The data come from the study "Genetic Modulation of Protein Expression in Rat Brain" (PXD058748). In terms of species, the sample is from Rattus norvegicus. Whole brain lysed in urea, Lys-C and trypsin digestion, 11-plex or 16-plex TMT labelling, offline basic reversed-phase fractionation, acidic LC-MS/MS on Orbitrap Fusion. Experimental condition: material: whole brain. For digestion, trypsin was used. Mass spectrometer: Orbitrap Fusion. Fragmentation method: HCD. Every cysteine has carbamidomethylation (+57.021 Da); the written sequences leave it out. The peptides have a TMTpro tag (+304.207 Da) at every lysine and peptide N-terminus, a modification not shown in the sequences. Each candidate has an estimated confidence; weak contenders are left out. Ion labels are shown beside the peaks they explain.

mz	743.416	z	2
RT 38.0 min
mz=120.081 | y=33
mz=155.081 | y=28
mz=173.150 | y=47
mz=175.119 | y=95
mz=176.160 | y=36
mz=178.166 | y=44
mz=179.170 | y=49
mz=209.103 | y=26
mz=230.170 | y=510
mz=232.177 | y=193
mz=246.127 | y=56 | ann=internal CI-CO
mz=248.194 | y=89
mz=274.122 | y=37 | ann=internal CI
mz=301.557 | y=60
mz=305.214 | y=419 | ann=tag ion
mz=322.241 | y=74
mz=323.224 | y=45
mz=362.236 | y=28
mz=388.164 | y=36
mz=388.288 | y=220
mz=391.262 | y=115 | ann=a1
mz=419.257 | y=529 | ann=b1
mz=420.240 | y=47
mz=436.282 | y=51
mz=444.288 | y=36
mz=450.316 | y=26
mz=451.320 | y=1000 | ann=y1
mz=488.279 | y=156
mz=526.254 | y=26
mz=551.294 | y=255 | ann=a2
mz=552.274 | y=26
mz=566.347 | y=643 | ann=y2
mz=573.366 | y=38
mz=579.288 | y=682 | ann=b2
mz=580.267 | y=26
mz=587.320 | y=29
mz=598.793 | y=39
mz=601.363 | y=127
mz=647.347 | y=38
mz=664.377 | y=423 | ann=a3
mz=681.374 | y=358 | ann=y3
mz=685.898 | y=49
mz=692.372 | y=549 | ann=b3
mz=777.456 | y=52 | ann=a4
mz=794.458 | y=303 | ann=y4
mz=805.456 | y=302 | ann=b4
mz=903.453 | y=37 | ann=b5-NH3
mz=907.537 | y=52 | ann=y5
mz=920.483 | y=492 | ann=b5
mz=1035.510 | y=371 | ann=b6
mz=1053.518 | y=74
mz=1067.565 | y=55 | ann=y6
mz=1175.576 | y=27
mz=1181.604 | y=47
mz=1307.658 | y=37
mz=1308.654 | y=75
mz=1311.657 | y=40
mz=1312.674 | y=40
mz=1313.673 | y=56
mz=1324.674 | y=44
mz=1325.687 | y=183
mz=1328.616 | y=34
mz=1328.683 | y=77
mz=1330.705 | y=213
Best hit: NCILDDK
Match confidence: 0.99
Next best: none
Formula: C51[13C]14H110N12[15N]4O20S; Calculated mass: 1484.8154 Da; Explained intensity: 67%; Bonds covered: 6 of 6; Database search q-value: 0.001; Precursor neutral mass: 1484.817 Da; Order not fixed by the main ion series: none